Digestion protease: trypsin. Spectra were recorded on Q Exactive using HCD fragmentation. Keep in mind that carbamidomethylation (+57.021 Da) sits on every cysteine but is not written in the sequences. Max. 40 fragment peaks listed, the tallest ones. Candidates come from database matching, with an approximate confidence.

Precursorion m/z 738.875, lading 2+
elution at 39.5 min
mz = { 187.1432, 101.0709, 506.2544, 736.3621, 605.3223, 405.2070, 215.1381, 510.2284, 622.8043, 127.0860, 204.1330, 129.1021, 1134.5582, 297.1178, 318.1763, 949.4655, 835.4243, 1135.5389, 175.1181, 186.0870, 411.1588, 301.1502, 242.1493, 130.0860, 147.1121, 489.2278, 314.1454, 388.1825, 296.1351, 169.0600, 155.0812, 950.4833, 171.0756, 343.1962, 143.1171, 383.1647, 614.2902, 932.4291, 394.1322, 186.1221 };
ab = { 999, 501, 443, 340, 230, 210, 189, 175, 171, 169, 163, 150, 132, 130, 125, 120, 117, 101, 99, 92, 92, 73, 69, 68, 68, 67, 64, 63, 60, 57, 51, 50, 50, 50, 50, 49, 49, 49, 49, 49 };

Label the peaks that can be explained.
y1 147.1121; y2 204.1330; y3 318.1763; y4 405.2070; y5 506.2544; y6 605.3223; y7 736.3621; y8 835.4243; y9 949.4655; y11 1134.5582; b2 215.1381; b3 343.1962; y1-H2O 129.1021; y1-NH3 130.0860; y2-H2O 186.1221; y3-NH3 301.1502; y4-NH3 388.1825; y5-NH3 489.2278; y12-H2O++ 622.8043; a2 187.1432; int. QG 186.0870; int. LQ 242.1493; int. QGQ 314.1454; immonium Q 101.0709

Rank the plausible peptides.
TLQGQNVMVTSNGK (confident, 99%)

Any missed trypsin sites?
None.

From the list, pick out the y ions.
y1, y2, y3, y4, y5, y6, y7, y8, y9 and y11.

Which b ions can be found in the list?
b2 and b3.

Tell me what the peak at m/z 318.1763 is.
The ion at m/z 318.1763 is y3, corresponding to the last 3 residues (NGK), charge 1+.